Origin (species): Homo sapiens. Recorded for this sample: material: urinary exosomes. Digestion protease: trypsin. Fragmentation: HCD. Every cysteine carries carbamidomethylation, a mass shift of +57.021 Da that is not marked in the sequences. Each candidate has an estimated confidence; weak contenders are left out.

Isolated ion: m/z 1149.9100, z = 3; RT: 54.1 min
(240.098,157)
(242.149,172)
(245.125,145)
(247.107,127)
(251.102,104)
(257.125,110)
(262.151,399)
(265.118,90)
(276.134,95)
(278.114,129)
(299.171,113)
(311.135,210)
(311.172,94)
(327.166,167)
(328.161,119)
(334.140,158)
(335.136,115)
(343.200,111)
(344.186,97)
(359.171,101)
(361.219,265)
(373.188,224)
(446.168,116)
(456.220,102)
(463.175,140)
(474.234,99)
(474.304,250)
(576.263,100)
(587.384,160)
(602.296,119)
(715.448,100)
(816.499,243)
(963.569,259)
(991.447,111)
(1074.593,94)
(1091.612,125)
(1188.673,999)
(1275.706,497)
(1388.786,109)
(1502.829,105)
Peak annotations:
262.15 y2+ +SR
361.22 y3+ +V
474.30 y4+ +L
587.38 y5+ +L
715.45 y6+ +Q
816.50 y7+ +T
963.57 y8+ +F
1091.61 y9+ +Q
1188.67 y10+ +P
1275.71 y11+ +S
1388.79 y12+ +L
1502.83 y13+ +N
245.13 y2-NH3+
1074.59 y9-NH3+
327.17 b4-H2O+
242.15 LQ internal
247.11 YT-H2O internal
251.10 SY internal
257.13 QQ internal
265.12 YT internal
276.13 QF internal
278.11 YN internal
328.16 QQA internal
335.14 GYN internal
343.20 TQL internal
373.19 PQF internal
474.23 PQFT internal
602.30 PQFTQ internal
Best candidate: SGSISYTELQQALSQMGYNLSPQFTQLLVSR selected as M+1
Certainty: 35%
Next best: SGSISYTELQQ[Deamidated]ALSQMGYNLSPQFTQLLVSR - 15%; SGSISYTELQ[Deamidated]QALSQMGYNLSPQFTQLLVSR - 15%; SGSISYTELQQALSQ[Deamidated]MGYNLSPQFTQLLVSR - 15%
From protein: Peflin (PEF1, Q9UBV8)
Protein positions: 198-228
Neutral mass: 3446.708 Da (M+1 peak)